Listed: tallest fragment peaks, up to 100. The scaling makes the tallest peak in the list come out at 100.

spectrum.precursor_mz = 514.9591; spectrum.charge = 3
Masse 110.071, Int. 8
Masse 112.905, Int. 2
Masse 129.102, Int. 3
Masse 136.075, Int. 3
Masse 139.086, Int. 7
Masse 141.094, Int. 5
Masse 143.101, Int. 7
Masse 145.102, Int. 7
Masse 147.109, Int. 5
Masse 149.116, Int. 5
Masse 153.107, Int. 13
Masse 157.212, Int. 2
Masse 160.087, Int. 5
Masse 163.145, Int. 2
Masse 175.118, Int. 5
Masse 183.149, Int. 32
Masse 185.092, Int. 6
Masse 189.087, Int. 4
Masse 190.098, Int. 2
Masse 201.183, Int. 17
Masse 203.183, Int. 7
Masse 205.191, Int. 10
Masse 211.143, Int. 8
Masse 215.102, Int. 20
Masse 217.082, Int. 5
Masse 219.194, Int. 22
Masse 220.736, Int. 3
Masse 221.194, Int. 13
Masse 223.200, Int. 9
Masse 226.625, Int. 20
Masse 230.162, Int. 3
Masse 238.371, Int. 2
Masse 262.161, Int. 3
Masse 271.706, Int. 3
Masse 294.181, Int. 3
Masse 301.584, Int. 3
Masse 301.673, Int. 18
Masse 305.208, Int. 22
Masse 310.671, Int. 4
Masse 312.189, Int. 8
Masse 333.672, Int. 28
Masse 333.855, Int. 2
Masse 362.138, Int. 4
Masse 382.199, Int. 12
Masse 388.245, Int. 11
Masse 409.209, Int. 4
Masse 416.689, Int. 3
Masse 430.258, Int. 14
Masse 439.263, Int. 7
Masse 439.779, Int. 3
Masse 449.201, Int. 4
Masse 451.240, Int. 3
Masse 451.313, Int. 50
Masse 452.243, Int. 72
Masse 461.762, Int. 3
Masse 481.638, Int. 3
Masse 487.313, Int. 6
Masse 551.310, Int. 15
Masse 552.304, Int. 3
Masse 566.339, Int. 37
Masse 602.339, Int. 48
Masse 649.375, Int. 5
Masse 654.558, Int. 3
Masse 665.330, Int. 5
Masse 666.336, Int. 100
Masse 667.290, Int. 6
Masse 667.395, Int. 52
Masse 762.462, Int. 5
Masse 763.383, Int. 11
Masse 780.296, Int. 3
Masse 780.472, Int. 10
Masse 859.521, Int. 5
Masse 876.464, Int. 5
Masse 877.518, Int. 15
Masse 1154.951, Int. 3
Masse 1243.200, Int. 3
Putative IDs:
1) (+304.21)-M(+15.99)VDPLTDK(+304.21) (prob. 99%)
Modifications: an iTRAQ 8-plex tag on the N-terminus, oxidation on M1 and an iTRAQ 8-plex tag on K8; Calculated mass: 1541.8585 Da; Error: -1.9 ppm; Neutral mass: 1541.855 Da; Stretches of unproven order: none
Interpreted peaks: {"internal PL-CO": 183.15, "internal TD-CO": 189.09, "internal PL": 211.14, "internal VD": 215.10, "internal TD": 217.08, "internal PLT-H2O": 294.18, "intact tag": 305.21, "internal PLT": 312.19, "y5-H2O²⁺": 430.26, "y5²⁺": 439.26, "y1": 451.31, "b1": 452.24, "b2-CH4SO": 487.31, "b2": 551.31, "b2 iso1": 552.30, "y2": 566.34, "b3-CH4SO": 602.34, "y3-H2O": 649.38, "b3": 666.34, "y4-H2O": 762.46, "b4": 763.38, "y4": 780.47, "b5": 876.46, "y5": 877.52}

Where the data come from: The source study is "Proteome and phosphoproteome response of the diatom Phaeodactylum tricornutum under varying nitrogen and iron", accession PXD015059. The biological material was derived from Phaeodactylum tricornutum. Conditions of this sample: material: cells; fraction: fraction 2. Which instrument? LTQ Orbitrap Velos.